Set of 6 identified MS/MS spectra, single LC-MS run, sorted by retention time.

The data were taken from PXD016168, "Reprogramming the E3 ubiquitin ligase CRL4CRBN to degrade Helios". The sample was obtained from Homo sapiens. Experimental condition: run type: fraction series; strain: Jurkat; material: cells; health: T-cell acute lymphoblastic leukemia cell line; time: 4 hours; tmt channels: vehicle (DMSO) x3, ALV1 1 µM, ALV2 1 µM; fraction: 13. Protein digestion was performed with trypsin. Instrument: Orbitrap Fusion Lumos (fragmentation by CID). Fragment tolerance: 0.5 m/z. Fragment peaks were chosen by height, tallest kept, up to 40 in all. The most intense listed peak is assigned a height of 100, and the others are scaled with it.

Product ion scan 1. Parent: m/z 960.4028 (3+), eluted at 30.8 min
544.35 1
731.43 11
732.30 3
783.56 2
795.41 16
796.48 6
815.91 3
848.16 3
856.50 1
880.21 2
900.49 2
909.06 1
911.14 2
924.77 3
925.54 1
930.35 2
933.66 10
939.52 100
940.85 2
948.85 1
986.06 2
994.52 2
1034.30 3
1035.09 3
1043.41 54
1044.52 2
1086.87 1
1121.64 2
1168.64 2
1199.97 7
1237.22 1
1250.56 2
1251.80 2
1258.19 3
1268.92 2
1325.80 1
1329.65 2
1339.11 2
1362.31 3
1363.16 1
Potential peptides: {"(tmt)-NTVC(cam)QC(cam)EEGTFREEDSPEM(ox)C(cam)R": "probable"}
Formula: C110[13C]4H180N33[15N]O45S4
Precursor mass error: +1.3 ppm
Cleavages seen: 4 of 20
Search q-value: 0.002
Marked peaks: y6 (795.41) | y6 13C (796.48) | b15(2+) (1043.41) | b7 (1121.64) | b18(2+) (1199.97) | b8 (1250.56)

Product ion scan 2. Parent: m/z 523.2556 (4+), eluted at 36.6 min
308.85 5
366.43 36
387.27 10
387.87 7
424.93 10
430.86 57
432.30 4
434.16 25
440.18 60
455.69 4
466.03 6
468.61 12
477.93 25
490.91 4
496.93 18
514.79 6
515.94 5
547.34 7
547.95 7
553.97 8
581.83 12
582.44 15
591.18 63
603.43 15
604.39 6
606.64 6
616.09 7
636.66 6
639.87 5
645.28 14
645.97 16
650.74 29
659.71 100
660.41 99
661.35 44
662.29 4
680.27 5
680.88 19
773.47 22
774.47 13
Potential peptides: {"(tmt)-DRDDAQYSHLGGNWAR": "secure"}
Formula: C86[13C]4H133N28[15N]O29
Precursor mass error: +0.2 ppm
Cleavages seen: 10 of 15
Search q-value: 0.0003
Marked peaks: b3(2+) (308.85) | b4(2+) (366.43) | y7(2+) (387.27) | y3 (432.30) | b9(3+) (440.18) | y8(2+) (455.69) | b6(2+) (466.03) | b10(3+) (477.93) | b11(3+) (496.93) | b7(2+) (547.34) | b8-H2O(2+) (581.83) | b8(2+) (591.18) | y5 (603.43) | y5 13C (604.39) | y11(2+) (645.28) | b9(2+) (659.71) | y6 (660.41) | y6 13C (661.35) | y7 (773.47) | y7 13C (774.47)

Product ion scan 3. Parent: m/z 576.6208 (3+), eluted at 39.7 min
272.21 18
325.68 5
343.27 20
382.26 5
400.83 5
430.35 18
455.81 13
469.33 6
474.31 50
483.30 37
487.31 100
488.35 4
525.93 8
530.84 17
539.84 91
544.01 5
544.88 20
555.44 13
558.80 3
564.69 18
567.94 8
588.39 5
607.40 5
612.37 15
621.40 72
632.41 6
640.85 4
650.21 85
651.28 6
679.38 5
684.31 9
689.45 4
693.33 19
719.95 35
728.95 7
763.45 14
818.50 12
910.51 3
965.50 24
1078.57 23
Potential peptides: {"(tmt)-QTETEM(ox)LYGSAPR": "secure"}
Formula: C70[13C]4H119N18[15N]O26S
Precursor mass error: +0.4 ppm
Cleavages seen: 9 of 12
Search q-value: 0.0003
Marked peaks: y2 (272.21) | y6(2+) (325.68) | y3 (343.27) | y7(2+) (382.26) | y4 (430.35) | y8(2+) (455.81) | y5-H2O (469.33) | b6-H2O(2+) (474.31) | b6(2+) (483.30) | y5 (487.31) | y5 13C (488.35) | b7-H2O(2+) (530.84) | b7(2+) (539.84) | b3 (588.39) | b8-H2O(2+) (612.37) | b8(2+) (621.40) | y6-H2O (632.41) | b9-H2O(2+) (640.85) | b9(2+) or y6 (650.21) | b10-H2O(2+) (684.31) | b4 (689.45) | b10(2+) (693.33) | b11-H2O(2+) (719.95) | b11(2+) (728.95) | y7 (763.45) | b5 (818.50) | y8 (910.51) | b6 (965.50) | b7 (1078.57)

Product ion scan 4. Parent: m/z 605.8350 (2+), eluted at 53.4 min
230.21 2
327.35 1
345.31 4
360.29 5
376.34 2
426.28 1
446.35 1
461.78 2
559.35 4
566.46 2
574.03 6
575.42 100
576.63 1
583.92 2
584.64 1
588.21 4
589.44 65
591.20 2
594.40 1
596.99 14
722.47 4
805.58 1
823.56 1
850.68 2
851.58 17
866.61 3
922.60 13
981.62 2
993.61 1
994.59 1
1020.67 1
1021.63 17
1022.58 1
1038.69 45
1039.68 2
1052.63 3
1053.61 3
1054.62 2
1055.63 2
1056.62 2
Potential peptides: {"(tmt)-ESIYLSNR": "probable"}
Formula: C50[13C]4H88N13[15N]O17
Precursor mass error: -0.2 ppm
Cleavages seen: 3 of 7
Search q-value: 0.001
Marked peaks: b3 (559.35) | precursor-H2O(2+) (596.99) | b4 (722.47) | b6 (922.60)

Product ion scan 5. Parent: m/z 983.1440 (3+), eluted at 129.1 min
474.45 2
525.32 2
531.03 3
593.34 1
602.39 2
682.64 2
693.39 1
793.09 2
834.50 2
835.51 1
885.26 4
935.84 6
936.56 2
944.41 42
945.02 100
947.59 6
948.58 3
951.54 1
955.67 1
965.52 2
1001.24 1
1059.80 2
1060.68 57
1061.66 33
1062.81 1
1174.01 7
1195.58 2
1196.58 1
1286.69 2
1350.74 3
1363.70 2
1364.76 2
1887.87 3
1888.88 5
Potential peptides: {"(tmt)-SEFPSGLIPPSNEPATEHPEPQQET": "probable"}
Formula: C126[13C]4H196N31[15N]O46
Precursor mass error: +0.5 ppm
Cleavages seen: 8 of 24
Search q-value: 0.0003
Marked peaks: b8(2+) (531.03) | b3 (593.34) | y5 (602.39) | y12(2+) (682.64) | b6 (834.50) | b6 13C (835.51) | y17(2+) (944.41) | b7 (947.59) | b7 13C (948.58) | y8 (965.52) | b8 or b18(2+) (1060.68) | b20(2+) (1174.01) | y10 (1195.58) | y10 13C (1196.58) | y12 (1363.70) | y12 13C (1364.76) | y17 (1887.87)

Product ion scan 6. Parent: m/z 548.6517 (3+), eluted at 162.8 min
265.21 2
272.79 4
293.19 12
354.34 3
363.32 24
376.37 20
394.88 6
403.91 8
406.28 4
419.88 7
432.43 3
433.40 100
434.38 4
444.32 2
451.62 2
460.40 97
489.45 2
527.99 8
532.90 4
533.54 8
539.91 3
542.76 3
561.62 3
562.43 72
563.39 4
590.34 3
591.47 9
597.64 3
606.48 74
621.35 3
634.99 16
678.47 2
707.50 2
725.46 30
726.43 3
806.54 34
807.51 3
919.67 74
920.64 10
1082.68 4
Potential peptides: {"(tmt)-TLFSQLYEGK(tmt)": "secure"}
Formula: C71[13C]8H124N14[15N]2O21
Precursor mass error: -0.2 ppm
Cleavages seen: 8 of 9
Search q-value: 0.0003
Marked peaks: y4(2+) (363.32) | y1 (376.37) | b5-H2O(2+) (394.88) | b5(2+) (403.91) | y5(2+) (419.88) | y2 (433.40) | y2 13C (434.38) | b2 (444.32) | b6(2+) (460.40) | b7-H2O(2+) (532.90) | y3 (562.43) | b3 (591.47) | b8(2+) (606.48) | b9(2+) (634.99) | b4 (678.47) | y4-H2O (707.50) | y4 (725.46) | y4 13C (726.43) | b5 (806.54) | b5 13C (807.51) | b6 (919.67) | b6 13C (920.64) | b7 (1082.68)